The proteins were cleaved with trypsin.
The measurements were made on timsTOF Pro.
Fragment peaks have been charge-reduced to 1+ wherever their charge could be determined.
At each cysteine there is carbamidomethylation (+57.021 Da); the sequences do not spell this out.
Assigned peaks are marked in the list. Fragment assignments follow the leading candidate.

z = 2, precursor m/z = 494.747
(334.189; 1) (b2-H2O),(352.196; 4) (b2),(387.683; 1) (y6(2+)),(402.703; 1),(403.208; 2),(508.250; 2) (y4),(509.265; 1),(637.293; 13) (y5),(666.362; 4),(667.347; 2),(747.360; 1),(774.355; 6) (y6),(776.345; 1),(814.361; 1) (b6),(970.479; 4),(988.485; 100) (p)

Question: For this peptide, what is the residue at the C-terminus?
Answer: Arginine (R)

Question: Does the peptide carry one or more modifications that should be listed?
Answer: Yes, specifically hydroxyisobutyrylation on K1.

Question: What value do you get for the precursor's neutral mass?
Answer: 987.479 Da, i.e. (m/z − 1.00728) × 2.

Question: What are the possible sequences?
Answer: K[+86.0368]HEGFER
How sure: good

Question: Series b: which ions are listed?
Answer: b2 and b6.

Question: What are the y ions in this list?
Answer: y4, y5 and y6.

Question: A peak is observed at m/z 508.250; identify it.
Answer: For m/z 508.250, the assignment is y4: the last 4 residues (GFER), charge 1+.

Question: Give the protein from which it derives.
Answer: Spectrin alpha chain, non-erythrocytic 1 (Sptan1, P16546), residues 1274 to 1280.